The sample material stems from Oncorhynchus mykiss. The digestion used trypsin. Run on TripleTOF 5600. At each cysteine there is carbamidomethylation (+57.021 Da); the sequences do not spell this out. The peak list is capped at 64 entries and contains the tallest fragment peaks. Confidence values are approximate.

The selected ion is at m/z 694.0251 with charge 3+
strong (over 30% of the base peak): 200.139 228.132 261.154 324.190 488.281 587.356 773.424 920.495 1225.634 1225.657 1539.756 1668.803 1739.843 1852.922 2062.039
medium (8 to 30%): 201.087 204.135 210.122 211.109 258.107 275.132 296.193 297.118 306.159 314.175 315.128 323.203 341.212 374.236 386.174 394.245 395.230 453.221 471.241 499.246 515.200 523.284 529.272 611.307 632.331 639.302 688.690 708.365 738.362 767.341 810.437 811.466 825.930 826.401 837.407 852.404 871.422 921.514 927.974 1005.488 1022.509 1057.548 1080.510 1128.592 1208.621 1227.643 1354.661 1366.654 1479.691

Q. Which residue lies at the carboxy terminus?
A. Lysine, i.e. K.

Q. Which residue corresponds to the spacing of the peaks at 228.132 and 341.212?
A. Gap of 113.080 observed, consistent with residue mass 113.084 for leucine or isoleucine (L/I).

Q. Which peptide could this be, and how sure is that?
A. {"QVIAEGQEPAHFWVNLGGK": "confident"}

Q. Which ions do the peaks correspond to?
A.
200.139 a2
201.087 int. AE
204.135 y2
210.122 b2-H2O
211.109 b2-NH3
228.132 b2
258.107 int. QE
261.154 y3
297.118 int. EGQ-H2O
315.128 int. EGQ
323.203 b3-H2O
324.190 b3-NH3
341.212 b3
374.236 y4
394.245 b4-H2O
395.230 b4-NH3
453.221 int. PAHF
488.281 y5
523.284 b5-H2O
529.272 y9^2+
587.356 y6
639.302 int. PAHFW
708.365 b7-H2O
738.362 b13-H2O^2+
773.424 y7
826.401 y15-NH3^2+
837.407 b8-H2O
920.495 y8
1005.488 b10-H2O
1057.548 y9
1128.592 y10
1208.621 y11-NH3
1225.657 y11
1354.661 y12
1539.756 y14
1668.803 y15
1739.843 y16
1852.922 y17

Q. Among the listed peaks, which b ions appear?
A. b2 and b3.

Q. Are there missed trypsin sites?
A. There are none.

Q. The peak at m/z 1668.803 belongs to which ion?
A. The ion y15 accounts for m/z 1668.803: the last 15 residues (EGQEPAHFWVNLGGK), charge 1+.